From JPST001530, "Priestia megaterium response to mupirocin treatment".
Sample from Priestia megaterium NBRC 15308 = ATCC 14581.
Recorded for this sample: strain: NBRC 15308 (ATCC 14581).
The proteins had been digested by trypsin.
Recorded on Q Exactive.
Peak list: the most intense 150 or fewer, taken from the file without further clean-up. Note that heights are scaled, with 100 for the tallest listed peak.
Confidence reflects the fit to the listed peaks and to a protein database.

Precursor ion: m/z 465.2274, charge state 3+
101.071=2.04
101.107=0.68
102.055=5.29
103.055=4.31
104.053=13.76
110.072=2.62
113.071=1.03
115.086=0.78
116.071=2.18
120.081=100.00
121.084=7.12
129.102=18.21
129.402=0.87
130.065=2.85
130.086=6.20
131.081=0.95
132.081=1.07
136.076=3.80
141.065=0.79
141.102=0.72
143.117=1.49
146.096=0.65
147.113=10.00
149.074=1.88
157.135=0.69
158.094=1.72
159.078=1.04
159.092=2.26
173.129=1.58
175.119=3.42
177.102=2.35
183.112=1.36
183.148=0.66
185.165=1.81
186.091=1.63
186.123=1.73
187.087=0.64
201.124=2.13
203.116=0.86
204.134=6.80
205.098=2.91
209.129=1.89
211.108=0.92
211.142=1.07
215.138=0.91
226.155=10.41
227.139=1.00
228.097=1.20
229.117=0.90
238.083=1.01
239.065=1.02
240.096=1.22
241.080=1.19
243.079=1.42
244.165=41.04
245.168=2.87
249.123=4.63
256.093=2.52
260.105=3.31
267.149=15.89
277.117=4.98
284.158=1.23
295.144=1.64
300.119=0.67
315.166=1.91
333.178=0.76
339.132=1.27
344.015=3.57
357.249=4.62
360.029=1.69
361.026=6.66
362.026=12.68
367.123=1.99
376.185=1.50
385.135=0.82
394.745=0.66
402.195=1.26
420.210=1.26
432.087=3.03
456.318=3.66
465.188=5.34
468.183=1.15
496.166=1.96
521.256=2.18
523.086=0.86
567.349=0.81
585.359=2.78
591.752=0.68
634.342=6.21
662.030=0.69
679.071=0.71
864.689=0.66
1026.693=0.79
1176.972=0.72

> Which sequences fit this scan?
- MQEDGTFEVLPK: 0.99

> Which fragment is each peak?
Q immonium = 101.071 | K immonium = 101.107 | E immonium = 102.055 | M immonium = 104.053 | F immonium = 120.081 | F immonium isotope = 121.084 | y1-H2O+ = 129.102 | y1-NH3+ = 130.086 | GT-CO internal = 131.081 | GT-H2O internal = 141.065 | y1+ = 147.113 | GT internal = 159.078 | LP-CO internal = 183.148 | EV-CO internal = 201.124 | EV-H2O internal = 211.108 | LP internal = 211.142 | y2-H2O+ = 226.155 | y2-NH3+ = 227.139 | EV internal = 229.117 | b2-NH3+ = 243.079 | y2+ = 244.165 | y2+ isotope = 245.168 | TF internal = 249.123 | b2+ = 260.105 | FE internal = 277.117 | y3+ = 357.249 | FEV internal = 376.185 | y4+ = 456.318 | y5-H2O+ = 567.349 | y5+ = 585.359

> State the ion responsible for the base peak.
m/z 120.081 represents F immonium, namely the immonium ion of phenylalanine.